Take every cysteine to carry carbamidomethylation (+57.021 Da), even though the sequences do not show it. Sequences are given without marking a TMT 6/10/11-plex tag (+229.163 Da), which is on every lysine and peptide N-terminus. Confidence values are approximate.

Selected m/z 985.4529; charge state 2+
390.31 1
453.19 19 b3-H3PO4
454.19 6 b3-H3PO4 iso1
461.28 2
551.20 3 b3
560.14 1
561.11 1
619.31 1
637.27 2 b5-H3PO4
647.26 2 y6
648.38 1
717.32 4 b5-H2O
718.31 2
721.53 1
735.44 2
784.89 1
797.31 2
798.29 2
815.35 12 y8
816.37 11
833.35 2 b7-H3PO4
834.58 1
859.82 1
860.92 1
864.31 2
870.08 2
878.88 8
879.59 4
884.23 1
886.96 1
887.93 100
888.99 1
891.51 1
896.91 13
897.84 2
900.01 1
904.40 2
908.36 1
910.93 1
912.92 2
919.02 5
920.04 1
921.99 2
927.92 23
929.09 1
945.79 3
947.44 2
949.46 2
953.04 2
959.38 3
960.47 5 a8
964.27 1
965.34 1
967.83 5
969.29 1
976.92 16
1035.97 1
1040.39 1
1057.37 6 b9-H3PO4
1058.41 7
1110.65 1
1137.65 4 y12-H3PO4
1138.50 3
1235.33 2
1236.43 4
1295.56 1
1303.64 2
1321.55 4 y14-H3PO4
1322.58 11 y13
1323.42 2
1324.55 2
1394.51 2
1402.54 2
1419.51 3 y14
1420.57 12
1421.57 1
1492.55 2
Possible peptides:
1. GPS(ph)PSPVGS(ph)PASVAQSR (confidence 98%)
Modifications: phosphorylation on S3 and phosphorylation on S9; Intensity explained: 22%; Bond coverage: 4 of 16; Observed mass: 1968.891 Da

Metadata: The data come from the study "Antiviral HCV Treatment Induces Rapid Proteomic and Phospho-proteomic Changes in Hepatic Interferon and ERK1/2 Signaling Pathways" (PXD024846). Organism: Homo sapiens. Conditions of this sample: material: liver biopsy; clinical group: chronic hepatitis C virus infection; treatment: before and after direct-acting antiviral therapy mixed in TMT plex. Acquired on Orbitrap Fusion. MS2 resolution: low (0.5 m/z tolerance).